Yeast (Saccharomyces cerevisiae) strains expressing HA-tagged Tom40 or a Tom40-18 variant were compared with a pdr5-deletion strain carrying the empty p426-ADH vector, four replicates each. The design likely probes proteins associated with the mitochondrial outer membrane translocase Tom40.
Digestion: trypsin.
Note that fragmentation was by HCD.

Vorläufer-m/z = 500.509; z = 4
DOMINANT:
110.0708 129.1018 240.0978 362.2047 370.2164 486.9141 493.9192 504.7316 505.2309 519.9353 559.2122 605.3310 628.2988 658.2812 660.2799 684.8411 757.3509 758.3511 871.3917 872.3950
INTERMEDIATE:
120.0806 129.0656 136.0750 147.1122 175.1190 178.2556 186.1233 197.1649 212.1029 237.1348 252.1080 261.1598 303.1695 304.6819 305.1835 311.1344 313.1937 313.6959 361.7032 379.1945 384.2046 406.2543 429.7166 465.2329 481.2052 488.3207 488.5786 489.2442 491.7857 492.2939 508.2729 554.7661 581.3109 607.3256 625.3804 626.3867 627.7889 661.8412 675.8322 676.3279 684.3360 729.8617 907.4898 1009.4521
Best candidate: EQAIVHEDVASSKPPTYK (0.90)
Formula: C88H139N23O30 | Calculated monoisotopic mass: 1998.0058 Da | Matched intensity: 25% | Bonds covered: 7 of 17 | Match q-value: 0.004 | Residues whose order the peaks leave open: E1-Q2, A3-I4, H6-A10, S11-K13, P15-Y17
Peak annotations:
- 129.1018: y1-H2O
- 605.3310: y5
- 110.0708: immonium H
- 240.0978: b2-H2O
- 486.9141: y13^3
- 519.9353: y14^3
- 311.1344: b3-H2O
- 147.1122: y1
- 303.1695: y5^2
- 581.3109: y16^3
- 136.0750: immonium Y
- 508.2729: y4
- 729.8617: y13^2
- 907.4898: y8